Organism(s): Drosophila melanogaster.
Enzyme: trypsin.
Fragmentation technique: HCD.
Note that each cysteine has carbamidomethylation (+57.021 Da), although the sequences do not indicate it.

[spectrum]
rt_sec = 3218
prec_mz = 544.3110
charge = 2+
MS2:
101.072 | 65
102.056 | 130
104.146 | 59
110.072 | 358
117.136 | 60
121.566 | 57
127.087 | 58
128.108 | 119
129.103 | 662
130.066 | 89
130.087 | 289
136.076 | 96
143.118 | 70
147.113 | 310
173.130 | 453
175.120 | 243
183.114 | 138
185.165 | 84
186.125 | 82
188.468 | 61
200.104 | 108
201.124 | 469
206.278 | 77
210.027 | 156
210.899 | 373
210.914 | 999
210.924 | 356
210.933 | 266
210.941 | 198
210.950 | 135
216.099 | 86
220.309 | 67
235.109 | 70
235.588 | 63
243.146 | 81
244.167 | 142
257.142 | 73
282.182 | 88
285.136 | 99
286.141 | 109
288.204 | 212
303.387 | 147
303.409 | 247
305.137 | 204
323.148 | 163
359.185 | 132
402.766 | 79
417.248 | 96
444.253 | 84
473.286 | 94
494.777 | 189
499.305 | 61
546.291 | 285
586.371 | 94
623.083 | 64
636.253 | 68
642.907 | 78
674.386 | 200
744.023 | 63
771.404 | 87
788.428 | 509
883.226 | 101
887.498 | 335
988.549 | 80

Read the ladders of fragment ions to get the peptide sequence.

The precursor at m/z 544.3110, charge 2+, has a neutral mass of 1086.607 Da.

Stepping through the y ions from the C-terminus, beginning from water plus a proton (19.018):
y1 175.120: +156.102 = R
y2 288.204: +113.084 = L/I
y3 417.248: +129.044 = E
y4 546.291: +129.043 = E
y5 674.386: +128.095 = K
y6 788.428: +114.042 = N
y7 887.498: +99.070 = V
y8 988.549: +101.051 = T
Gap from the last y ion to MH+: 99.07 = V

Assigned peptide VTVNKEELR, theoretical mass 1086.603 Da. The mass differences alone cannot distinguish L from I.

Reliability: 99%
Marked peaks: y1 +R = 175.120 | y2 +L = 288.204 | y3 +E = 417.248 | y4 +E = 546.291 | y5 +K = 674.386 | y6 +N = 788.428 | y7 +V = 887.498 | y7++ = 444.253 | y8 +T = 988.549 | y8++ = 494.777 | b2 +VT = 201.124 | y6-NH3 = 771.404 | b2-H2O = 183.114 | b3-H2O = 282.182 | a2 = 173.130 | Imm-E = 102.056